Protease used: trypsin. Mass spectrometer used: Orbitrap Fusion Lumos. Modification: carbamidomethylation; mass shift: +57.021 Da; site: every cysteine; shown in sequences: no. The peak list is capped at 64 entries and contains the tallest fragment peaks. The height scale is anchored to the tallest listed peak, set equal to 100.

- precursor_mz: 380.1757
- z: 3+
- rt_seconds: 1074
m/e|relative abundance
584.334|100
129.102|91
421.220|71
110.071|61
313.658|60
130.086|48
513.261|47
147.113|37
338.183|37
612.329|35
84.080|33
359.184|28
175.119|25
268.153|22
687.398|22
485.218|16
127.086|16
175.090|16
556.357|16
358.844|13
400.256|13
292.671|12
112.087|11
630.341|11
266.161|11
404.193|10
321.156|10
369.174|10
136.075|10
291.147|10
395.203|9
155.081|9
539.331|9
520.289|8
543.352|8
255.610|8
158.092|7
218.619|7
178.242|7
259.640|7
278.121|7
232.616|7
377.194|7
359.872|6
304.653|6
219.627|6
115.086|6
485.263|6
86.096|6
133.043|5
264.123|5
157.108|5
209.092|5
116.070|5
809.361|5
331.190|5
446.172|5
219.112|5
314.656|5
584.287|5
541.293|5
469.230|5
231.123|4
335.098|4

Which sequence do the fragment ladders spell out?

The precursor ion (m/z 380.1757, charge 3+) has a neutral mass of 1137.505 Da.

y ladder, starting at 19.018 for water plus a proton, read from the C-terminus:
y1 175.119: +156.101 = R
y2 338.183: +163.064 = Y
y3 485.218: +147.035 = M(+15.99)
y4 584.287: +99.069 = V
From the last y ion up to MH+: 554.23 = an unassigned stretch

b series read N-terminus first; origin at a proton (1.007):
b2 266.161: +265.154 = perhaps H + K (order unknown)
b3 395.203: +129.042 = E

b 395.203 plus y 584.287 differs from the neutral mass plus two protons by 160.03 = C(+57.02)

These steps get as far as <265.154>ECVM[Oxidation]YR, leaving the gaps open.

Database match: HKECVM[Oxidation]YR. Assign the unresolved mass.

265.154: HK, 265.154 by calculation
Calculated mass 1137.506 Da; observed 1137.505 Da.

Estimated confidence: 99%
Annotation:
imm K-NH3	84.080
imm H	110.071
imm R-NH3	112.087
imm C(cam)	133.043
imm Y	136.075
y1-H2O	157.108
y1-NH3	158.092
y1	175.119
b2	266.161
b4²⁺	278.121
y2-NH3	321.156
y2	338.183
precursor-CH4SO³⁺	358.844
b3-H2O	377.194
b3	395.203
y3-CH4SO	421.220
y3	485.218
y4-CH4SO	520.289
y4	584.287
y6-CH4SO	809.361